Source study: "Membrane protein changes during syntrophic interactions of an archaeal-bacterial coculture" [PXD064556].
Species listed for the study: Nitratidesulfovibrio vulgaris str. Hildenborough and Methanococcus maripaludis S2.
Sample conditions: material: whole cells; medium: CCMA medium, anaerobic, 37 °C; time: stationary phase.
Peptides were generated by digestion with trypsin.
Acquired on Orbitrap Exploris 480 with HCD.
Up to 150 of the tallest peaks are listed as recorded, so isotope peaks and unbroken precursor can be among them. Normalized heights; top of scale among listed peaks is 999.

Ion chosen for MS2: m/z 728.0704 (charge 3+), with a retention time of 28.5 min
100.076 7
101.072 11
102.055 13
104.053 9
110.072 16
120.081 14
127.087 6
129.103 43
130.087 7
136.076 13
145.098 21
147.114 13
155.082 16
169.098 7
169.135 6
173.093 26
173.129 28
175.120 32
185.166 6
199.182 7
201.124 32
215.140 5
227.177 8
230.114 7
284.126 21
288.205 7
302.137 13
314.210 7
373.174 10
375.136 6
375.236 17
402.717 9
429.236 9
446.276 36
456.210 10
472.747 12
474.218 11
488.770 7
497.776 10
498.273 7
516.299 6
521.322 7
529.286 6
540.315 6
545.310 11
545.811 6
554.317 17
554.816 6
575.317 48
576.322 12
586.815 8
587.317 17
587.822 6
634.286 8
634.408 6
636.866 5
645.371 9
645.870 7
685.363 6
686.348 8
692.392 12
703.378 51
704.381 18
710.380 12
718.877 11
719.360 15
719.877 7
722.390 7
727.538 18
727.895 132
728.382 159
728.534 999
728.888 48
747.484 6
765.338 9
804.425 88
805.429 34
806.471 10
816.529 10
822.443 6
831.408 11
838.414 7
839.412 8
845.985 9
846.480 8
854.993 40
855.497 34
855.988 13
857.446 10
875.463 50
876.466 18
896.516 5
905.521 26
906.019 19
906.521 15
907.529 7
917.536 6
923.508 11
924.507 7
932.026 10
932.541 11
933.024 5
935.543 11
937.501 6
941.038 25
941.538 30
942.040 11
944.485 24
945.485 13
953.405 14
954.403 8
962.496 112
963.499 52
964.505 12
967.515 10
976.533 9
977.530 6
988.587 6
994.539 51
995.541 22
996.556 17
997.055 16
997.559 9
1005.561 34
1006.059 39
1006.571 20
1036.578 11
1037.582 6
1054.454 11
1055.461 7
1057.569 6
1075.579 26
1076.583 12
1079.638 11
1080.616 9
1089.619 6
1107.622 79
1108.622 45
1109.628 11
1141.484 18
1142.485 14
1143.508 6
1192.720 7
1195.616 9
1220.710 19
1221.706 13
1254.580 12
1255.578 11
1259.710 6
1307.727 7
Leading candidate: ATEATPRPVALLSATQEASLR - 99%
Error: +6.4 ppm
Explained intensity: 47%
Backbone bonds with an ion: 17 of 20
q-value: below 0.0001
Organism: Nitratidesulfovibrio vulgaris
Measured neutral mass: 2181.189 Da
Order not shown by the fragments: A1-T2, R7-V9
Marked peaks: 101.072 [immonium Q] | 102.055 [immonium E] | 145.098 [a2] | 155.082 [b2-H2O] | 173.093 [b2] | 173.129 [int. LS-CO] | 175.120 [y1] | 199.182 [int. LL-CO] | 201.124 [int. LS] | 227.177 [int. LL] | 230.114 [int. TQ] | 284.126 [b3-H2O] | 288.205 [y2] | 302.137 [b3] | 314.210 [int. LLS] | 373.174 [b4] | 375.236 [y3] | 402.717 [y7(2+)] | 429.236 [y8-H2O(2+)] | 446.276 [y4] | 456.210 [b5-H2O] | 472.747 [y9-H2O(2+)] | 474.218 [b5] | 488.770 [b10-H2O(2+)] | 497.776 [b10(2+)] | 498.273 [b10(2+) isotope] | 521.322 [int. PRPVA] | 529.286 [y10-H2O(2+)] | 545.310 [b11-H2O(2+)] | 545.811 [b11-H2O(2+) isotope] | 554.317 [b11(2+)] | 554.816 [b11(2+) isotope] | 575.317 [y5] | 576.322 [y5 isotope] | 634.408 [int. PRPVAL] | 645.371 [b13-H2O(2+)] | 645.870 [b13-H2O(2+) isotope] | 685.363 [y6-H2O] | 686.348 [y6-NH3] | 703.378 [y6] | 704.381 [y6 isotope] | 722.390 [precursor-NH3(3+)] | 804.425 [y7] | 805.429 [y7 isotope] | 806.471 [y15(2+)] | 845.985 [y16-H2O(2+)] | 846.480 [y16-H2O(2+) isotope] | 854.993 [y16(2+)] | 855.497 [y16(2+) isotope] | 857.446 [y8-H2O] | 875.463 [y8] | 876.466 [y8 isotope] | 896.516 [y17-H2O(2+)] | 905.521 [y17(2+)] | 906.019 [y17(2+) isotope] | 906.521 [y17(2+) 2nd isotope] | 923.508 [b9] | 924.507 [b9 isotope] | 932.026 [y18-H2O(2+)] | 941.038 [y18(2+)] | 941.538 [y18(2+) isotope] | 942.040 [y18(2+) 2nd isotope] | 944.485 [y9-H2O] | 945.485 [y9-H2O isotope] | 962.496 [y9] | 963.499 [y9 isotope] | 964.505 [y9 2nd isotope] | 976.533 [b10-H2O] | 977.530 [b10-H2O isotope] | 994.539 [b10] | 995.541 [b10 isotope] | 996.556 [y19-H2O(2+)] | 997.055 [y19-H2O(2+) isotope] | 997.559 [y19-H2O(2+) 2nd isotope] | 1005.561 [y19(2+)] | 1006.059 [y19(2+) isotope] | 1057.569 [y10-H2O] | 1075.579 [y10] | 1076.583 [y10 isotope] | 1089.619 [b11-H2O] | 1107.622 [b11] | 1108.622 [b11 isotope] | 1109.628 [b11 2nd isotope] | 1192.720 [a12] | 1220.710 [b12] | 1221.706 [b12 isotope] | 1259.710 [y12] | 1307.727 [b13]